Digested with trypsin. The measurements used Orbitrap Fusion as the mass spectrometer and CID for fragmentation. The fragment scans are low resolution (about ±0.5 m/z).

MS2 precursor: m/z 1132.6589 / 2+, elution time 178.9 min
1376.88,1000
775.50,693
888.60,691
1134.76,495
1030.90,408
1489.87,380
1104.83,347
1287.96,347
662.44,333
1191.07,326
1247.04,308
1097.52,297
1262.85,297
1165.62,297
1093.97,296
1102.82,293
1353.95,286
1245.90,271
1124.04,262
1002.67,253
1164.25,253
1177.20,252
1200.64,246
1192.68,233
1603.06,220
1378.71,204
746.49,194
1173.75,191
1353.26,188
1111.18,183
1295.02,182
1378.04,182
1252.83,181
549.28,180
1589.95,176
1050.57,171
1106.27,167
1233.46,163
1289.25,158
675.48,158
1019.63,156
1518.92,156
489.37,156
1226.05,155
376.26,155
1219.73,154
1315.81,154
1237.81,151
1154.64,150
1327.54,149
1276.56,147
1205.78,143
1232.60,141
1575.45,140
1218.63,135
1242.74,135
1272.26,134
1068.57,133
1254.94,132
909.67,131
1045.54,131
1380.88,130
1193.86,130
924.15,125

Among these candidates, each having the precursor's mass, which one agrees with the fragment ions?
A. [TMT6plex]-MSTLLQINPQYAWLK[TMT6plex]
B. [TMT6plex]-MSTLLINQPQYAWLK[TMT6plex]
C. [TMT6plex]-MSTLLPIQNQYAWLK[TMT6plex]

B = [TMT6plex]-MSTLLINQPQYAWLK[TMT6plex]. Matching b and y ions: 13 for A, 17 for B and 12 for C.

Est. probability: 0.90
Annotation: y1 (376.26); y2 (489.37); b3 (549.28); b4 (662.44); y3 (675.48); y4 (746.49); b5 (775.50); b6 (888.60); y5 (909.67); b7 (1002.67); y6-H2O (1019.63); y7 (1134.76); y8 (1262.85); y9 (1376.88); y9 M+1 (1378.04); y10 (1489.87); b11 (1518.92); b12 (1589.95); y11 (1603.06)